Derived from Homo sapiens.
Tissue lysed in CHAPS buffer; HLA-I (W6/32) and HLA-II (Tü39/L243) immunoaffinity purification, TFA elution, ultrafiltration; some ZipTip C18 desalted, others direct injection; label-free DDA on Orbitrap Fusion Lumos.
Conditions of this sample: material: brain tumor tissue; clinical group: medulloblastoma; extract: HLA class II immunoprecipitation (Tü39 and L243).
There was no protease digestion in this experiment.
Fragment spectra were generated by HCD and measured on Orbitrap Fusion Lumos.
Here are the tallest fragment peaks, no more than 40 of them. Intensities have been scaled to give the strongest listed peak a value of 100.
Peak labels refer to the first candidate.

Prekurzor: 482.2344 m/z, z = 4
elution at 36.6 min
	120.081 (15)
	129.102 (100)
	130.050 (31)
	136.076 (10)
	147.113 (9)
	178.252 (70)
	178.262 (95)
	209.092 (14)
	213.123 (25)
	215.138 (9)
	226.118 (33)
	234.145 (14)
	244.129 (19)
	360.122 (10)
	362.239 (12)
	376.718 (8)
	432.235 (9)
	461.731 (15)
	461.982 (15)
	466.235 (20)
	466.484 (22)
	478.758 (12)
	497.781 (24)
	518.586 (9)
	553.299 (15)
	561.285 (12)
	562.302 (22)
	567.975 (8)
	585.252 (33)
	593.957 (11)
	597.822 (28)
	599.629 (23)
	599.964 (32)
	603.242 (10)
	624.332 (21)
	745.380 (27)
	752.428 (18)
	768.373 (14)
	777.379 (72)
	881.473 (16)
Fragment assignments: 147.113 = y1; 234.145 = y2; 362.239 = y3; 624.332 = y5; 752.428 = y6; 376.718 = y6 2+; 881.473 = y7; 497.781 = y8 2+; 562.302 = y9 2+; 597.822 = y10 2+; 777.379 = y13 2+; 518.586 = y13 3+; 561.285 = y14 3+; 599.629 = y15 3+; 130.050 = b1; 585.252 = b5; 129.102 = y1-H2O; 432.235 = y7-H2O 2+; 553.299 = y9-H2O 2+; 745.380 = y13-CH4SO 2+; 768.373 = y13-H2O 2+; 466.235 = p-CH4SO 4+; 244.129 = internal-DK; 360.122 = internal-PDM[Oxidation]; 120.081 = Imm-F; 466.484 = p-CH4SO 4+ iso1; 599.964 = y15 3+ iso1
Plausible peptides:
* [Acetyl]-SDKPDM[Oxidation]AEIEKFDKSK - confident
Modified residues: acetylation on the N-terminus and oxidation on M6
Monoisotopic mass: 1924.9088 Da
Error: -0.2 ppm
Intensity explained: 66%
Backbone bonds with an ion: 13 of 15
Source protein: Thymosin beta-4 (TMSB4X, P62328)
Location: 2-17
Organism: Homo sapiens
Measured neutral mass: 1924.908 Da
Order not shown by the fragments: P4-D5, F12-D13